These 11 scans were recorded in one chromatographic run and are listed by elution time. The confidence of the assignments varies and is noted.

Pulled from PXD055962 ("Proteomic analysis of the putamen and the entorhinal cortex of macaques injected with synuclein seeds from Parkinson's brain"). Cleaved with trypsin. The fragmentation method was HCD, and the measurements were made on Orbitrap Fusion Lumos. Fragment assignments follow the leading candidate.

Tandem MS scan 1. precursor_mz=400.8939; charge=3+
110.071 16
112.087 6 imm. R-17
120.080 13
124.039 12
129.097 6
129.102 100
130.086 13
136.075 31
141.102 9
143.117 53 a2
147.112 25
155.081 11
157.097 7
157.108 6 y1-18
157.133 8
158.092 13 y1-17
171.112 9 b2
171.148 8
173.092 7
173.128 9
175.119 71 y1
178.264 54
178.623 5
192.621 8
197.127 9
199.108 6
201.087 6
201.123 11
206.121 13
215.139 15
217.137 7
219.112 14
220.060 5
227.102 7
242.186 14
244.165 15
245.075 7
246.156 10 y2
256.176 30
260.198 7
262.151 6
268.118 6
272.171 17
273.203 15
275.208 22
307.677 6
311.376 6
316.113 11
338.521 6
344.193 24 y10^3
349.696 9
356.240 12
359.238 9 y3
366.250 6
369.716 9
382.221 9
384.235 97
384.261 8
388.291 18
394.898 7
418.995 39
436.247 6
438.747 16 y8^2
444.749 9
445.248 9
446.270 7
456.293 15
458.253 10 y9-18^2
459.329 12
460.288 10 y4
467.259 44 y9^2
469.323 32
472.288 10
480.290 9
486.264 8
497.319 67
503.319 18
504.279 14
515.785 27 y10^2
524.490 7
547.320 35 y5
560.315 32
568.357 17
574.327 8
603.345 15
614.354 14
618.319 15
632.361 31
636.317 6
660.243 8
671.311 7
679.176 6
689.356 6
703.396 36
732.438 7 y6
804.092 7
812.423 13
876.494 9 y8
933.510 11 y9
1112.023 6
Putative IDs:
1. GLPGSGK[+57.0215]STLAR	moderate, 75%

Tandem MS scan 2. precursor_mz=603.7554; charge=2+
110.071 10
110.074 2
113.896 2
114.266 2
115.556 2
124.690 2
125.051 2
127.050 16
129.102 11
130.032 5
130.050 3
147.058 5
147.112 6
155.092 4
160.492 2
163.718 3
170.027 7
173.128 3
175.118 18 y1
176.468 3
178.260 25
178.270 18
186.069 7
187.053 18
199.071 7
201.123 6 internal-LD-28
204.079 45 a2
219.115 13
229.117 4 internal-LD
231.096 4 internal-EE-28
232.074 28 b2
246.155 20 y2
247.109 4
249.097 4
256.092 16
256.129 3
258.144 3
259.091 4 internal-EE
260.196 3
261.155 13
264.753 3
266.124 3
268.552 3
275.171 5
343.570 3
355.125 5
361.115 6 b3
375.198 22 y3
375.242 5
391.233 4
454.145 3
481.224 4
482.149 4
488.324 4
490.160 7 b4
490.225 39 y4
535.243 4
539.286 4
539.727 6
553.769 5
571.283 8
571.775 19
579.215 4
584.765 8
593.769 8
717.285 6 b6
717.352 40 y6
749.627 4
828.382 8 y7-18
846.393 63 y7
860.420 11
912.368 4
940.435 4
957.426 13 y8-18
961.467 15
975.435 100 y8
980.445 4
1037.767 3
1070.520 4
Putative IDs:
1. GC[+71.0371]EENLDEAR	moderate, 70%

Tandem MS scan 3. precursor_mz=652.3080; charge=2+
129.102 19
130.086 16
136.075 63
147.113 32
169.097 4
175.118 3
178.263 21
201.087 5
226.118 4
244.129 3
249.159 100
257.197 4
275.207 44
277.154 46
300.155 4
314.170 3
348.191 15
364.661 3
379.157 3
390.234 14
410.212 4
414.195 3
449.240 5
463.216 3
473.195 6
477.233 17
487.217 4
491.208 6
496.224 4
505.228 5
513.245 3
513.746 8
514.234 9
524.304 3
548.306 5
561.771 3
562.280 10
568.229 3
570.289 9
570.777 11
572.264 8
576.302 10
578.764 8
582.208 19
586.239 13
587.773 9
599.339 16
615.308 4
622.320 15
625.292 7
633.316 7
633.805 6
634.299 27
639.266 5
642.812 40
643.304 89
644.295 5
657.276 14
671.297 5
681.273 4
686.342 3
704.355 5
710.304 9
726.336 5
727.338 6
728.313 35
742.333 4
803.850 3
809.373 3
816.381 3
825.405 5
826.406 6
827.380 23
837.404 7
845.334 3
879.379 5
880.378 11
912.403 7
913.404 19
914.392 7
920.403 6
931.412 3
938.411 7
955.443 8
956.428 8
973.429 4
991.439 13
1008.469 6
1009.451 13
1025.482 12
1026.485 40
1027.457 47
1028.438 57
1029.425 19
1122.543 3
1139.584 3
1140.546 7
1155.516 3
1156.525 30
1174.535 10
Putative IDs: none found

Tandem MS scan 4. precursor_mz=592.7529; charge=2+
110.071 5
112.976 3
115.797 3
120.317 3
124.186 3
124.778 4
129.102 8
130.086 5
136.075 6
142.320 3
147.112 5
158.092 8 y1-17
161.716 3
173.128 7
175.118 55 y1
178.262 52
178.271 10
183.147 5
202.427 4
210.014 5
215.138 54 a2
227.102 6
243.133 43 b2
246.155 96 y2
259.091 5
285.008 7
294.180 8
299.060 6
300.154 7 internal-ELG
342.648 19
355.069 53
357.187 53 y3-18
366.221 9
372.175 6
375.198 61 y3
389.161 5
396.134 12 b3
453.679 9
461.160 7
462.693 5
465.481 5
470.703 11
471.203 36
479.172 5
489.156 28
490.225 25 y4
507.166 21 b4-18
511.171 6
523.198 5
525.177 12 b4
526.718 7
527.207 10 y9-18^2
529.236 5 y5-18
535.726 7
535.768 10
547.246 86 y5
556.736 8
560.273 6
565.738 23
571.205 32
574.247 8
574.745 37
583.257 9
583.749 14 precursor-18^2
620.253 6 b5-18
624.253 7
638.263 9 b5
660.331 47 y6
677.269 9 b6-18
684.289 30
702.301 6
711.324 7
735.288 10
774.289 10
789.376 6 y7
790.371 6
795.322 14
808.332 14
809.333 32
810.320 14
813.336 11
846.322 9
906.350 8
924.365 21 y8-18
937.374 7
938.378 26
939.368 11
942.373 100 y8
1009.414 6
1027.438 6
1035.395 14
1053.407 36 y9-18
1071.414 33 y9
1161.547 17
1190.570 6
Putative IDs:
1. IEEELGDEAR with an aluminium ion in place of three protons (+23.958 Da) (unlocalised)	strong, 90%

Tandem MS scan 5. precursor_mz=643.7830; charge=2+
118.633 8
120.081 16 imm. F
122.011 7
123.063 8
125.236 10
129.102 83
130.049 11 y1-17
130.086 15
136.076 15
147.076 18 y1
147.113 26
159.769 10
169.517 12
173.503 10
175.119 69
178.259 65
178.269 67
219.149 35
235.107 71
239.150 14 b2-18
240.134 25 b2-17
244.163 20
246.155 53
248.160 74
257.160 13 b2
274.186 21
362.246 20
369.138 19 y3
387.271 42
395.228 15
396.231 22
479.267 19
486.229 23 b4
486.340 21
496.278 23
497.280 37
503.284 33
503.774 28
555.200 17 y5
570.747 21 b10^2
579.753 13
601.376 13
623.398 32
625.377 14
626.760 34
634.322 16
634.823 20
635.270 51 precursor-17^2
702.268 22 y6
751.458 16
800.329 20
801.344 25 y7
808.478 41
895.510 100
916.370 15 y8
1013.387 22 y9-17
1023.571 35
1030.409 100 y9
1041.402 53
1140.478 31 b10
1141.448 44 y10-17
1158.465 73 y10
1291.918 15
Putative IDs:
1. KQNDVFGEAEQ with a sodium ion in place of a proton (+21.982 Da); the site is not settled	strong, 90%

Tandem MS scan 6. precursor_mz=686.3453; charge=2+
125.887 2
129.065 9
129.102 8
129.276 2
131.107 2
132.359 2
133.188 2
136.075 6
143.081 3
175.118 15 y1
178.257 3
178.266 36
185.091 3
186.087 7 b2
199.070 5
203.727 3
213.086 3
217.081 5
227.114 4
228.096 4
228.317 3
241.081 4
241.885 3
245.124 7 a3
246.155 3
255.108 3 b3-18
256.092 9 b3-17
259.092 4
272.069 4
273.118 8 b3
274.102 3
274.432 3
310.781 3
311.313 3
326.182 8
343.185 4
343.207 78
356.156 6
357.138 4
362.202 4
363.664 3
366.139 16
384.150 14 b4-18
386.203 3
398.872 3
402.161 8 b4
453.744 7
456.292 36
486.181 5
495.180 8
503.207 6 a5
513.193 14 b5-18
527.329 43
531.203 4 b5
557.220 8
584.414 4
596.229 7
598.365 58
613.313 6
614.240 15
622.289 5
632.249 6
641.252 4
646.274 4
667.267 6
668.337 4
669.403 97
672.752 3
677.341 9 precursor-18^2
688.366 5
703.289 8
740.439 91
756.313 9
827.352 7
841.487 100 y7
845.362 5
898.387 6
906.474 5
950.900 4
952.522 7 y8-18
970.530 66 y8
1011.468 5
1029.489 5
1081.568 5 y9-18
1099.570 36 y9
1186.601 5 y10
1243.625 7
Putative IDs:
1. GQSEELQPLSQR	moderate, 75%

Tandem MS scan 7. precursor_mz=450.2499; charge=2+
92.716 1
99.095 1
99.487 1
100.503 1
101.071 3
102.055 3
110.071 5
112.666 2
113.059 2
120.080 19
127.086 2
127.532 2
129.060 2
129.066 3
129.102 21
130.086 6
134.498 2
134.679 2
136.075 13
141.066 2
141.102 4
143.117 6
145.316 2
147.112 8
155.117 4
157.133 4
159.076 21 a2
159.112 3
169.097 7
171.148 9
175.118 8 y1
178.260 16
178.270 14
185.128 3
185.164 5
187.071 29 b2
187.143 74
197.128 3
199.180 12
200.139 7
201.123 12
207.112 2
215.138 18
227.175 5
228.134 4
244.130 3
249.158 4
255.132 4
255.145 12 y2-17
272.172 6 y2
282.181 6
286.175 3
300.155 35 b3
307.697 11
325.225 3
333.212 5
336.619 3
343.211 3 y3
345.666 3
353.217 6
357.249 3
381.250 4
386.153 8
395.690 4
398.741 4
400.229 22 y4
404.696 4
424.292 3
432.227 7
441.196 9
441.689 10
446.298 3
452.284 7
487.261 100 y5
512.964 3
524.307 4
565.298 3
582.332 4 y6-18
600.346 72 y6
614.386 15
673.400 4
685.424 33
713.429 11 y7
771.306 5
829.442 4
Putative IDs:
1. DALLSGAPR	very strong, 99%
Modified residues: none
Elemental formula: C38H66N12O13
Cleavage: one end was not made by the enzyme

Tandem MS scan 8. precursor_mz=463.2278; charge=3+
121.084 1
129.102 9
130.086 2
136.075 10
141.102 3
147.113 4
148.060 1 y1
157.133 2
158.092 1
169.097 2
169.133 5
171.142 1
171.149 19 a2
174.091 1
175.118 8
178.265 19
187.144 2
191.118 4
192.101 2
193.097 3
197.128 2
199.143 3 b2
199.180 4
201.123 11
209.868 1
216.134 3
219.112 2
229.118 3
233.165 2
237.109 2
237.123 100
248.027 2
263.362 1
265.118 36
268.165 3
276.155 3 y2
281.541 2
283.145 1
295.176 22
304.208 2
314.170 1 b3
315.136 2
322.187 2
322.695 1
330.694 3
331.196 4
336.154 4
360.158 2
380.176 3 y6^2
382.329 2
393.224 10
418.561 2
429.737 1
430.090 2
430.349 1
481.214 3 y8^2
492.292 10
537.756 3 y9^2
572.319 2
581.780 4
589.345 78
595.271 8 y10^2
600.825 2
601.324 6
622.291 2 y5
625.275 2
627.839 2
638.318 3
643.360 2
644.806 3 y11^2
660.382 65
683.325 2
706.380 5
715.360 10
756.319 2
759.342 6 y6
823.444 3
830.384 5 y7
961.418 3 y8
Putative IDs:
1. VVDLMAHM[+57.0215]ASKE	very weak, 30%
2. VVDLMAH[+57.0215]MASKE	very weak, 5%
Positional isomers that this scan does not fully resolve.

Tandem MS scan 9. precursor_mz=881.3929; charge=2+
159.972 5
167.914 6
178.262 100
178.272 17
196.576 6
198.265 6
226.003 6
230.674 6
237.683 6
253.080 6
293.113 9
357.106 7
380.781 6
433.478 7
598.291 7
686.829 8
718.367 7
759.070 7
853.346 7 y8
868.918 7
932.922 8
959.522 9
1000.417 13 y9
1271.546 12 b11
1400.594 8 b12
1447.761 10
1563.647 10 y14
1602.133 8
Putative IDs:
1. VVYEN[+0.9840]GVFMC[+57.0215]AEGTGK	strong, 85%
Modified residues: deamidation on N5 and carbamidomethylation on C10
Elemental formula: C76H116N18O26S2

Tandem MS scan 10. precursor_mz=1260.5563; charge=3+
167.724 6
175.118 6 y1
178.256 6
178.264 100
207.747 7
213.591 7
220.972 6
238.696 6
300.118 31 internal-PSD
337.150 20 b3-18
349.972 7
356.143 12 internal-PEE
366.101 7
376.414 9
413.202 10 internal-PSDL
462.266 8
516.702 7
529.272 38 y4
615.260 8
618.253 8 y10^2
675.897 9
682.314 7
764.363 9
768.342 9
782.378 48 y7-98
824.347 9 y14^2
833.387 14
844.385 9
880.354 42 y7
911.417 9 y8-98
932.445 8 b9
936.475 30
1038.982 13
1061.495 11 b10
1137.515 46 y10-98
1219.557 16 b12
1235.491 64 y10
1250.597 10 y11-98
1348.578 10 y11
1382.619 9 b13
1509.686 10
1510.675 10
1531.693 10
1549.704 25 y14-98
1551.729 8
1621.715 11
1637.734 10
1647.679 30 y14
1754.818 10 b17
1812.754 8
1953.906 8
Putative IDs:
1. EPQPSPPAQETGYSTLAQSYPSDLPEEPSS[+79.9663]PQER	moderate, 75%
2. EPQPSPPAQETGYSTLAQSYPSDLPEEPS[+79.9663]SPQER	very weak, 15%
Positional isomers that this scan does not fully resolve.

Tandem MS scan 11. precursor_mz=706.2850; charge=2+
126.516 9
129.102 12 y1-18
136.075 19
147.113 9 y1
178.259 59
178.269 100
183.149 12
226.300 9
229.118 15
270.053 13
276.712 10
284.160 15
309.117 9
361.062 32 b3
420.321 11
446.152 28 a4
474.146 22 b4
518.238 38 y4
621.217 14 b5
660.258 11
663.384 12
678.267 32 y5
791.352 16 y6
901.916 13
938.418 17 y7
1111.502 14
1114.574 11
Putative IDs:
1. C[+39.9949]C[+57.0215]GLFIC[+57.0215]PC[+57.0215]NK	moderate, 75%